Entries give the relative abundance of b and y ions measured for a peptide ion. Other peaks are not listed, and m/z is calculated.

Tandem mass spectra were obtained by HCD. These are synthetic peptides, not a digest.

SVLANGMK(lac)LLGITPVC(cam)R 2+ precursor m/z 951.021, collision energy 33
productMz=371.229 h=31 ion=b4
productMz=300.192 h=87 ion=b3
productMz=187.108 h=52 ion=b2
productMz=175.119 h=100 ion=y1

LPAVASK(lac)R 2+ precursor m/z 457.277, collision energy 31
productMz=800.462 h=20 ion=y7
productMz=739.435 h=1 ion=b7
productMz=703.410 h=57 ion=y6
productMz=632.373 h=40 ion=y5
productMz=539.319 h=1 ion=b6
productMz=533.304 h=47 ion=y4
productMz=462.267 h=14 ion=y3
productMz=452.287 h=1 ion=b5
productMz=400.735 h=100 ion=y7++
productMz=381.250 h=3 ion=b4
productMz=375.235 h=2 ion=y2
productMz=370.221 h=1 ion=b7++
productMz=352.208 h=1 ion=y6++
productMz=316.690 h=1 ion=y5++
productMz=282.181 h=14 ion=b3
productMz=267.156 h=1 ion=y4++
productMz=211.144 h=18 ion=b2
productMz=175.119 h=5 ion=y1

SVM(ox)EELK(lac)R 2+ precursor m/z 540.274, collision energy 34
productMz=893.440 h=100 ion=y6
productMz=746.404 h=99 ion=y5
productMz=617.362 h=64 ion=y4
productMz=496.758 h=4 ion=y7++
productMz=488.319 h=49 ion=y3
productMz=447.223 h=30 ion=y6++
productMz=375.235 h=21 ion=y2
productMz=334.143 h=14 ion=b3
productMz=187.108 h=37 ion=b2
productMz=175.119 h=47 ion=y1

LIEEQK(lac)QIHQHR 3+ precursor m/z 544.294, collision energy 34
productMz=1275.655 h=5 ion=y9
productMz=1146.613 h=7 ion=y8
productMz=1018.554 h=28 ion=y7
productMz=818.438 h=68 ion=y6
productMz=759.395 h=23 ion=y11++
productMz=702.853 h=100 ion=y10++
productMz=690.379 h=48 ion=y5
productMz=638.331 h=29 ion=y9++
productMz=577.295 h=93 ion=y4
productMz=573.810 h=13 ion=y8++
productMz=509.781 h=25 ion=y7++
productMz=440.236 h=51 ion=y3
productMz=409.723 h=3 ion=y6++
productMz=356.218 h=3 ion=b3
productMz=345.693 h=4 ion=y5++
productMz=312.178 h=43 ion=y2
productMz=227.175 h=34 ion=b2
productMz=175.119 h=64 ion=y1

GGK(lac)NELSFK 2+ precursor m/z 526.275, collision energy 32
productMz=994.520 h=1 ion=y8
productMz=937.499 h=13 ion=y7
productMz=905.436 h=1 ion=b8
productMz=758.368 h=2 ion=b7
productMz=737.383 h=100 ion=y6
productMz=671.336 h=1 ion=b6
productMz=623.340 h=27 ion=y5
productMz=558.252 h=6 ion=b5
productMz=497.764 h=4 ion=y8++
productMz=494.297 h=30 ion=y4
productMz=469.253 h=24 ion=y7++
productMz=429.209 h=5 ion=b4
productMz=381.213 h=65 ion=y3
productMz=369.195 h=1 ion=y6++
productMz=315.166 h=69 ion=b3
productMz=294.181 h=34 ion=y2
productMz=279.630 h=1 ion=b5++
productMz=147.113 h=48 ion=y1
productMz=115.050 h=20 ion=b2

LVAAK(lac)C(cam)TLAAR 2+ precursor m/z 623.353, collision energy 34
productMz=531.325 h=51 ion=y5
productMz=430.277 h=16 ion=y4
productMz=355.234 h=7 ion=b4
productMz=317.193 h=24 ion=y3
productMz=284.197 h=40 ion=b3
productMz=246.156 h=17 ion=y2
productMz=213.160 h=100 ion=b2
productMz=175.119 h=70 ion=y1

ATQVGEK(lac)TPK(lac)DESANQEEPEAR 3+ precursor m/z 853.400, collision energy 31
productMz=1671.746 h=2 ion=y14
productMz=1574.693 h=1 ion=y13
productMz=1259.550 h=1 ion=y11
productMz=1184.616 h=1 ion=b10
productMz=1130.507 h=9 ion=y10
productMz=1129.525 h=1 ion=y19++
productMz=1043.475 h=11 ion=y9
productMz=984.500 h=1 ion=b9
productMz=972.438 h=18 ion=y8
productMz=887.447 h=9 ion=b8
productMz=858.395 h=8 ion=y7
productMz=836.376 h=100 ion=y14++
productMz=786.399 h=3 ion=b7
productMz=730.337 h=35 ion=y6
productMz=601.294 h=28 ion=y5
productMz=586.283 h=4 ion=b6
productMz=565.757 h=2 ion=y10++
productMz=522.241 h=4 ion=y9++
productMz=486.723 h=2 ion=y8++
productMz=472.251 h=37 ion=y4
productMz=429.701 h=2 ion=y7++
productMz=400.219 h=5 ion=b4
productMz=375.199 h=1 ion=y3
productMz=301.151 h=18 ion=b3
productMz=246.156 h=14 ion=y2
productMz=236.629 h=2 ion=y4++
productMz=175.119 h=18 ion=y1
productMz=173.092 h=2 ion=b2